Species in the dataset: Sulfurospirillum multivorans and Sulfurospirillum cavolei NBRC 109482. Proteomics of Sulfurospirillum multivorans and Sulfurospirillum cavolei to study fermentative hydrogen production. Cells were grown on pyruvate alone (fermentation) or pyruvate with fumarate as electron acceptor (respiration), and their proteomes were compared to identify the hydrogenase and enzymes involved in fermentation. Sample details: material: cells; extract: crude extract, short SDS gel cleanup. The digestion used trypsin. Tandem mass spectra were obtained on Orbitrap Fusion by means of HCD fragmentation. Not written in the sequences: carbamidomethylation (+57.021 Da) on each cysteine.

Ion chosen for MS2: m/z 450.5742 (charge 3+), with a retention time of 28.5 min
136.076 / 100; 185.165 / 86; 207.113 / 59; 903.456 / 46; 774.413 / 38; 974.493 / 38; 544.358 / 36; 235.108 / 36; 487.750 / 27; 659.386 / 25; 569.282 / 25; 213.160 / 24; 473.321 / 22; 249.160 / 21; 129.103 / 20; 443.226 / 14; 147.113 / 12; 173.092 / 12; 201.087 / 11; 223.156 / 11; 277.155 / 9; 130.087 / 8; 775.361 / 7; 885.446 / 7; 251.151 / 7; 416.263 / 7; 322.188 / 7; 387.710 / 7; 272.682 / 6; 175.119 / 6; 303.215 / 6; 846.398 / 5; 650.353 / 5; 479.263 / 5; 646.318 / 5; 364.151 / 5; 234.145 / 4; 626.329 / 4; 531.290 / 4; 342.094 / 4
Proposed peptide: VLYAEDDAGIRK (0.99)
Modifications: none; Explained intensity: 90%; Cleavages seen: 9 of 11; From protein: Two-component response regulator (SMUL_1539, A0AA86AM61); Species: Sulfurospirillum multivorans; Measured neutral mass: 1348.701 Da; Stretches of unproven order: V1-L2, G9-I10
Ion assignments:
136.076 / 100 = imm(Y); 185.165 / 86 = a2; 207.113 / 59 = int(YA-CO); 903.456 / 46 = y8; 774.413 / 38 = y7; 974.493 / 38 = y9; 544.358 / 36 = y5; 235.108 / 36 = int(YA); 487.750 / 27 = y9²⁺; 659.386 / 25 = y6; 569.282 / 25 = y10²⁺; 213.160 / 24 = b2; 473.321 / 22 = y4; 249.160 / 21 = int(LY-CO); 129.103 / 20 = y1-H2O; 443.226 / 14 = y8-H2O²⁺; 147.113 / 12 = y1; 173.092 / 12 = int(AE-CO); 201.087 / 11 = int(AE); 223.156 / 11 = none; 277.155 / 9 = int(LY); 130.087 / 8 = y1-NH3; 775.361 / 7 = none; 885.446 / 7 = y8-H2O; 251.151 / 7 = none; 416.263 / 7 = none; 322.188 / 7 = none; 387.710 / 7 = y7²⁺; 272.682 / 6 = y5²⁺; 175.119 / 6 = none; 303.215 / 6 = y2; 846.398 / 5 = none; 650.353 / 5 = none; 479.263 / 5 = none; 646.318 / 5 = none; 364.151 / 5 = int(YAE); 234.145 / 4 = none; 626.329 / 4 = none; 531.290 / 4 = none; 342.094 / 4 = none